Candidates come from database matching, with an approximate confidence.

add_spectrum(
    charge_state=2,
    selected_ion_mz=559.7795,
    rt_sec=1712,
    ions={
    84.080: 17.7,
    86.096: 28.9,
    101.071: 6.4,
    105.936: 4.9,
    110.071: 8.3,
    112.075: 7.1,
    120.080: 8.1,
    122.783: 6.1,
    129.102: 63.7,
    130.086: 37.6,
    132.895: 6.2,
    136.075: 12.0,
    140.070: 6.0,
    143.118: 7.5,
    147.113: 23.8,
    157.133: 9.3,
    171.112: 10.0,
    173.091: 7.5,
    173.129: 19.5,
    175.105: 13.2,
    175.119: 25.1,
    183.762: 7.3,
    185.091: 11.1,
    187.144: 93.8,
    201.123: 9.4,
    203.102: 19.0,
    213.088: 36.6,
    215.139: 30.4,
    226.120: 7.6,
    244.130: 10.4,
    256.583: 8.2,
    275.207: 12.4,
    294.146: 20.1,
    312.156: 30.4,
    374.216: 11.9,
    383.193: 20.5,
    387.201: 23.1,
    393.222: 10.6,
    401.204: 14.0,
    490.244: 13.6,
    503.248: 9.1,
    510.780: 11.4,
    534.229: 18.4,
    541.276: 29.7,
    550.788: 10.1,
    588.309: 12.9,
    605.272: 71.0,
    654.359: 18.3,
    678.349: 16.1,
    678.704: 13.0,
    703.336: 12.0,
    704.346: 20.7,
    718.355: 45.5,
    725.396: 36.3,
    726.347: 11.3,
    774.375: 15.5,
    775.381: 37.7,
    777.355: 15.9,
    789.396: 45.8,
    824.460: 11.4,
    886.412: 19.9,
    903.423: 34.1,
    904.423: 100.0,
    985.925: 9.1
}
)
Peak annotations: y_5 605.272, y_7 789.396, y_6 718.355, b_2-18 213.088, y_7-64 725.396, b_3-18 312.156, y_5-64 541.276, imm L/I 86.096, y_1 175.119, y_3 387.201, b_4-18 383.193, a_2 203.102, y_4 534.229, y_6-64 654.359, b_4 401.204, y_8-64 824.460
Shortlist:
#1 ETVAIAM(ox)PDR 99%
Modifications: oxidation on M7
Precursor mass error: +0.6 ppm
Bond coverage: 6 of 9
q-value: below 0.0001
From protein: Cell division protein CDC48AP (CDC48AP, A0A125YJG8)
Taxon: Toxoplasma gondii

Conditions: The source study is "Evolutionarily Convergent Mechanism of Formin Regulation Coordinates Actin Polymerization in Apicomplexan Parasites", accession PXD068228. Species sampled: Toxoplasma gondii ME49. Recorded for this sample: strain: ME49; extract: in-gel tryptic digest. Proteins were subjected to digestion with trypsin. Analysis was carried out on Orbitrap Eclipse.